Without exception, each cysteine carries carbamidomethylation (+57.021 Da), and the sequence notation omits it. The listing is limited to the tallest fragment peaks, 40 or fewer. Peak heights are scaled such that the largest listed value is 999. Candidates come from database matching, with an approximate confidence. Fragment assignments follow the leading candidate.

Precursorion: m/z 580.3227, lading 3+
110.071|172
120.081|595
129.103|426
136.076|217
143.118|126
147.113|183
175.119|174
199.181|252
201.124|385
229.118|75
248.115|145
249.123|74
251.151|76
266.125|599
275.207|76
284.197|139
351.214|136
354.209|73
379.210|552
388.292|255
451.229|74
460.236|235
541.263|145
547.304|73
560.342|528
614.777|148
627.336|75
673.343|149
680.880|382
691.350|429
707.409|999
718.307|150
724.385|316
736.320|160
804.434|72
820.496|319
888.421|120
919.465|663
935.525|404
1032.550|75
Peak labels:
m/z 147.113: y(1) +K
m/z 275.207: y(2) +K
m/z 388.292: y(3) +L
m/z 560.342: y(5) +GD
m/z 707.409: y(6) +F
m/z 354.209: y(6)(2+)
m/z 820.496: y(7) +I
m/z 935.525: y(8) +D
m/z 680.880: y(13)(2+)
m/z 266.125: b(3) +GAH
m/z 379.210: b(4) +L
m/z 547.304: b(6) +PA
m/z 691.350: b(8) +SG
m/z 804.434: b(9) +L
m/z 919.465: b(10) +D
m/z 460.236: b(10)(2+)
m/z 1032.550: b(11) +I
m/z 129.103: y(1)-H2O
m/z 248.115: b(3)-H2O
m/z 673.343: b(8)-H2O
m/z 451.229: b(10)-H2O(2+)
m/z 351.214: a(4)
m/z 201.124: internal LD-CO
m/z 229.118: internal LD
m/z 251.151: internal HL
m/z 541.263: internal PASGLD
m/z 110.071: H immonium
m/z 120.081: F immonium
Shortlist: {"GAHLPASGLDIFGDLKK": 0.99}
Modified residues: none; Elemental formula: C79H127N21O23; Monoisotopic mass: 1737.9414 Da; Precursor error: +2.8 ppm; From protein: Signal peptidase complex catalytic subunit SEC11C (SEC11C, Q9BY50); Residues: 8-24; Organism: Homo sapiens; Neutral mass: 1737.946 Da; Order taken from the database: G1-H3, P5-A6, S7-G8, G13-D14

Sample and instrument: Taxonomy: Homo sapiens. The peptide ions were fragmented by HCD.